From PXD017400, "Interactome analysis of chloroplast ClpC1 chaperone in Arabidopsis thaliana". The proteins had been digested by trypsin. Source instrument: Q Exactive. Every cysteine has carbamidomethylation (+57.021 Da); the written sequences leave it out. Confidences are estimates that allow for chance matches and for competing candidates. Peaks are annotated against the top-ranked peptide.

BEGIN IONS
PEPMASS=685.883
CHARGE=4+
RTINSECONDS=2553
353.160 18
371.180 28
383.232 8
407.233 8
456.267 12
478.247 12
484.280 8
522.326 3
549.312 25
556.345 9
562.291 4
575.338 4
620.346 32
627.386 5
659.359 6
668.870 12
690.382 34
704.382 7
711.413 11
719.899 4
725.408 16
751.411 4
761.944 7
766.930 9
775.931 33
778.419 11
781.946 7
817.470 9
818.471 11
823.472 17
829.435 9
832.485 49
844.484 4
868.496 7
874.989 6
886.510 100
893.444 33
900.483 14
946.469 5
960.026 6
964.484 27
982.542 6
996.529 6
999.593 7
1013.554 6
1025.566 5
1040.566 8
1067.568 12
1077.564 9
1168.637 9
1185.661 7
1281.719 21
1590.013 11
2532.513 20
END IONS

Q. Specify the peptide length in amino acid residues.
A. 26 residues in total.

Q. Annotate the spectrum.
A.
m/z 407.233: y3+ +LM[Oxidation]K
m/z 549.312: y5+ +AA
m/z 620.346: y6+ +A
m/z 778.419: y8+ +SA
m/z 893.444: y9+ +D
m/z 964.484: y10+ +A
m/z 1077.564: y11+ +I
m/z 562.291: b5+
m/z 1168.637: b10+
m/z 1281.719: b11+ +I
m/z 725.408: b13++ +PA
m/z 775.931: b14++ +T
m/z 832.485: b15++ +L
m/z 1025.566: b19++
m/z 556.345: y6-CH4SO+
m/z 627.386: y7-CH4SO+
m/z 900.483: y10-CH4SO+
m/z 946.469: y10-H2O+
m/z 766.930: b14-H2O++
m/z 823.472: b15-H2O++
m/z 383.232: int IPAT

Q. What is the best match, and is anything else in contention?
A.
1) LTAFELVHEKIPATLIADSAAAALM[Oxidation]K (confident, 99%)

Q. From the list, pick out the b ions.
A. b5, b10, b11, b13, b14, b15 and b19.